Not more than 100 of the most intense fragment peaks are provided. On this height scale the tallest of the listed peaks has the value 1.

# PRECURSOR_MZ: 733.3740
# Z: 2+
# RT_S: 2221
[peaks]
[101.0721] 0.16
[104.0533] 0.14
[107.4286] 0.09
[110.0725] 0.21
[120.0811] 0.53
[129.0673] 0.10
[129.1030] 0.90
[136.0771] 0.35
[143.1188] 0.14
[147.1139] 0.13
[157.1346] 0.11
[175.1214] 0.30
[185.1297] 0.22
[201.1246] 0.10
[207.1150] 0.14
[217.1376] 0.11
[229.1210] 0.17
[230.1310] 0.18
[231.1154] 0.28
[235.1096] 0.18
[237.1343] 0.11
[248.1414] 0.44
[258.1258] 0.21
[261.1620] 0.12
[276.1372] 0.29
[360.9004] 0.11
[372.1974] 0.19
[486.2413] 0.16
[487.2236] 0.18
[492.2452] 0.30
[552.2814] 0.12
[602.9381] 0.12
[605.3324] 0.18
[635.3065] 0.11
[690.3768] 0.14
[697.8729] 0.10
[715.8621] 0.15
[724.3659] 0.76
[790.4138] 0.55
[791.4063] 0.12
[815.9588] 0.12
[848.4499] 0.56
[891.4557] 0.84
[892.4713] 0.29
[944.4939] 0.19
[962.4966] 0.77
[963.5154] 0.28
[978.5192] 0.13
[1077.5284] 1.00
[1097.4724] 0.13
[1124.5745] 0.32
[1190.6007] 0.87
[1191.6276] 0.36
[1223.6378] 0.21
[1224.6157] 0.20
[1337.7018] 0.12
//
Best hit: QFLDATGQIWMR
Confidence: confident
Calculated mass: 1464.7184 Da
Error: +10.3 ppm
Share of listed intensity explained: 56%
Bond coverage: 9 of 11
Protein match: NAD(P)H dehydrogenase (quinone) (C3Y92_00660, A0A4P6HL79)
Residues: 93-104
Precursor neutral mass: 1464.733 Da
Order not fixed by the main ion series: G7-Q8, W10-M11
Ions assigned: 175.1214 y1; 492.2452 y3; 605.3324 y4; 790.4138 y6; 891.4557 y7; 962.4966 y8; 1077.5284 y9; 1190.6007 y10; 1337.7018 y11; 276.1372 b2; 944.4939 y8-H2O; 258.1258 b2-H2O; 372.1974 b3-NH3; 486.2413 b4-H2O; 487.2236 b4-NH3; 101.0721 a1; 248.1414 a2; 724.3659 precursor-H2O^2; 201.1246 internal LD-CO; 229.1210 internal LD; 261.1620 internal FL; 104.0533 Imm-M; 120.0811 Imm-F

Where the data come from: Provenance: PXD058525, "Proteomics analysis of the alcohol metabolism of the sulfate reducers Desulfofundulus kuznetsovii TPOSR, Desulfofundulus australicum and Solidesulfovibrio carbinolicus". Sample details: material: cells; genotype: wild type; treatment: electron donor: methanol; dose: 20 mM; medium: sulfate basal medium with cobalt and vitamin B12; time: mid-exponential phase. Digestion of the proteins employed trypsin. The instrument in this experiment was Orbitrap Exploris 480; ions were fragmented by HCD.